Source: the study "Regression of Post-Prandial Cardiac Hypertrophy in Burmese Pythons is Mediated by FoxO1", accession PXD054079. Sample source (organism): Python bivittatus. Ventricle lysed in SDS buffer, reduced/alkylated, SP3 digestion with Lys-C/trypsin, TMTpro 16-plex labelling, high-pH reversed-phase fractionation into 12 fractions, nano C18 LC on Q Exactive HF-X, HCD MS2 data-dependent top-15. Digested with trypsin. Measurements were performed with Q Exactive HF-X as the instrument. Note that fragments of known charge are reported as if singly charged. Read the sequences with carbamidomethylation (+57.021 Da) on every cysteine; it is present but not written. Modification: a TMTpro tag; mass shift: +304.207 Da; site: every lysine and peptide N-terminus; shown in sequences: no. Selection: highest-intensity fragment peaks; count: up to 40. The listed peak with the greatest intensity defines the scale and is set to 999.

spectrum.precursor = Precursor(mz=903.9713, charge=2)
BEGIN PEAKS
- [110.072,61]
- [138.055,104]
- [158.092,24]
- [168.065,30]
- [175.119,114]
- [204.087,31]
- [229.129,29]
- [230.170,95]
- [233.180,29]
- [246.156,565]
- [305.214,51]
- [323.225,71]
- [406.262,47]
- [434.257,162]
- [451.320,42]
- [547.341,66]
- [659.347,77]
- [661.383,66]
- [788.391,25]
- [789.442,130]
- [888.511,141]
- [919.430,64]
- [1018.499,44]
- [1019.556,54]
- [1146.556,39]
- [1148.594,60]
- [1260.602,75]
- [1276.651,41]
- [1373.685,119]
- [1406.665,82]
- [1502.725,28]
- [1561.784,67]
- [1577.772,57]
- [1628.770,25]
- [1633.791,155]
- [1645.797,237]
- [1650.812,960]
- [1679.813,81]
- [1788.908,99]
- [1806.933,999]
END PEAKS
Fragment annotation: 175.119 -> y1, 246.156 -> y2, 659.347 -> y6, 788.391 -> y7, 919.430 -> y8, 1018.499 -> y9, 1146.556 -> y10, 1260.602 -> y11, 1373.685 -> y12, 434.257 -> b1, 547.341 -> b2, 661.383 -> b3, 789.442 -> b4, 888.511 -> b5, 1019.556 -> b6, 1148.594 -> b7, 1276.651 -> b8, 1561.784 -> b11, 158.092 -> y1-NH3, 229.129 -> y2-NH3, 406.262 -> a1, 1806.933 -> precursor, 305.214 -> intact tag
Top candidate: ELNQVMEQLGDAR
How sure: high, 99%
Formula: C69[13C]7H128N20[15N]2O26S; Mass error: +0.8 ppm; Share of listed intensity explained: 58%; Bond coverage: 10 of 12; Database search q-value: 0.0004; Protein: Structural maintenance of chromosomes protein (SMC1A, A0A9F2NBF3); Protein's organism: Python bivittatus; Precursor neutral mass: 1805.928 Da; Order not fixed by the main ion series: L9-D11